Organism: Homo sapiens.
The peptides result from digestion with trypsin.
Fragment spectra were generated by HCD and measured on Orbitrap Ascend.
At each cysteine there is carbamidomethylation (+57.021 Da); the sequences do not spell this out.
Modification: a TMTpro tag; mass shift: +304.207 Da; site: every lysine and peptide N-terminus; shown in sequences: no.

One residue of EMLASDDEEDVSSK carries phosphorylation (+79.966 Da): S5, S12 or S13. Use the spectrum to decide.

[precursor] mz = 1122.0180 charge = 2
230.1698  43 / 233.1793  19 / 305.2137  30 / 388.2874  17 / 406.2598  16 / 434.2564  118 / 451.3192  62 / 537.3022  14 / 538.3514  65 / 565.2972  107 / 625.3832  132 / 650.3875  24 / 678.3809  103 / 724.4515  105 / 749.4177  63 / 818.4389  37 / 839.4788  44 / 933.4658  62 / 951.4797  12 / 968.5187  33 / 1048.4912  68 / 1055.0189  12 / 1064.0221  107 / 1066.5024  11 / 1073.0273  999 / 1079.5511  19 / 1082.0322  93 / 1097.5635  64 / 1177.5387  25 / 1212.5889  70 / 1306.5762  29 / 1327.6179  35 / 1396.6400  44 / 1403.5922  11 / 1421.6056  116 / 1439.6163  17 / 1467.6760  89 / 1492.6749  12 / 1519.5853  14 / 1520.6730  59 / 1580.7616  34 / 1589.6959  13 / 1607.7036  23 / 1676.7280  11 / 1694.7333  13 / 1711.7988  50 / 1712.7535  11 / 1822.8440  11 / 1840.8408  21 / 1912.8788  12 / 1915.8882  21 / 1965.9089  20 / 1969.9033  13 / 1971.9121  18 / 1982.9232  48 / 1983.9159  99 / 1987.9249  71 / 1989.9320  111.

The observation of y3 at 625.3832, y4 at 724.4515 and y8 at 1212.5889 is consistent with S5 and inconsistent with S12. y3 at 625.3832, y4 at 724.4515 and y8 at 1212.5889 can be matched with the modification on S5, but not with it on S13. site: S5 | peptide: EMLAS(+79.97)DDEEDVSSK.

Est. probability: 0.99
Peak labels: 1073.0273 parent-H3PO4^2+, 625.3832 y3, 434.2564 b1, 1421.6056 b10-H3PO4, 565.2972 b2, 724.4515 y4, 678.3809 b3, 1467.6760 y11-H3PO4, 1212.5889 y8, 1048.4912 b7-H3PO4, 538.3514 y2, 1097.5635 y7, 749.4177 b4, 451.3192 y1, 933.4658 b6-H3PO4, 1520.6730 b11-H3PO4, 1711.7988 y13-H3PO4, 1396.6400 y10-H3PO4, 839.4788 y5, 818.4389 b5-H3PO4, 1327.6179 y9, 1580.7616 y12-H3PO4, 968.5187 y6, 305.2137 cleaved tag, 1306.5762 b9-H3PO4, 1177.5387 b8-H3PO4, 650.3875 a3, 1607.7036 b12-H3PO4, 1079.5511 y7-H2O, 406.2598 a1, 537.3022 a2, 1519.5853 b10, 1694.7333 b13-H3PO4